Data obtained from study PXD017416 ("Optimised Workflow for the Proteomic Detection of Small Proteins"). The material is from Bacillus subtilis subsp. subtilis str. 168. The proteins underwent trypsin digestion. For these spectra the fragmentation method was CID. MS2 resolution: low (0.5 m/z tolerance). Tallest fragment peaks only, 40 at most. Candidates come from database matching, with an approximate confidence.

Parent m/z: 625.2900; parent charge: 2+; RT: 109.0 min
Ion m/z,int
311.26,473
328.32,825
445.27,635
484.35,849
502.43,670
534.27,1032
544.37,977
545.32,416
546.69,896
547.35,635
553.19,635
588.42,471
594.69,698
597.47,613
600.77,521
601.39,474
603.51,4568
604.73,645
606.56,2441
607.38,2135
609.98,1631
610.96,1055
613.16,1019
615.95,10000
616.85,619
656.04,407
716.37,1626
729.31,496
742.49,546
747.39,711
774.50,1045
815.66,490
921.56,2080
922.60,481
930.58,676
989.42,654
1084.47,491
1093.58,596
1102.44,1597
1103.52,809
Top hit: [+43.0058]-LYDVYNEYK
Confidence: 85%
Mods: carbamylation on the N-terminus
Matched intensity: 32%
Cleavages seen: 4 of 8
From protein: SPbeta prophage-derived pesticidal crystal protein-like YokG (yokG, O32000)
Residues the ladder does not order: D3-V4, N6-K9
Peak assignments: b4 534.27 | y8++ 547.35 | y4 553.19 | precursor-H2O++ 615.95 | y5 716.37 | y7 930.58 | y8 1093.58